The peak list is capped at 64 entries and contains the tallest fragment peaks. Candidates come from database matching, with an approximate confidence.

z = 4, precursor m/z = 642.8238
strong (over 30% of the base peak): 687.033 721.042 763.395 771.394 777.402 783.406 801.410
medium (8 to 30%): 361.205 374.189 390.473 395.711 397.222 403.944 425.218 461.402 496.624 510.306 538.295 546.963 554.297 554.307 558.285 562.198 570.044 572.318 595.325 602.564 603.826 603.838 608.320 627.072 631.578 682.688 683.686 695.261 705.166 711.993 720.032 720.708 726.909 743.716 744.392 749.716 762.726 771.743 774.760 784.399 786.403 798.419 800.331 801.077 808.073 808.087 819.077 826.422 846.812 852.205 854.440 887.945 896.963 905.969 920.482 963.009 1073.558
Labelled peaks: 819.077 = y23(3+); 425.218 = b4; 538.295 = b5; 554.297 = b10(2+); 603.838 = b11(2+); 783.406 = b14(2+); 854.440 = b16(2+); 687.033 = b19(3+); 720.708 = b20(3+); 749.716 = b21(3+); 595.325 = b11-17(2+); 397.222 = a4; 510.306 = a5; 721.042 = b20(3+) 13C
Likeliest peptide: LSSHIANVERVPFDAATLHTSTAM, probability 90%
Chemical formula: C111H178N32O36S; Monoisotopic mass: 2567.2802 Da; Backbone bonds with an ion: 10 of 23; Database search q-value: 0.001; Residues the ladder does not order: S2-H4, A6-R10, P12-D14, T17-H19, T22-M24

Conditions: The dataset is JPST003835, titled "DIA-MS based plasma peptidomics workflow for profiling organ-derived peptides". The biological material was derived from Mus musculus. Sample conditions: material: plasma; extract: endogenous peptide extract. No protease was added before measurement. Spectra were acquired on timsTOF HT.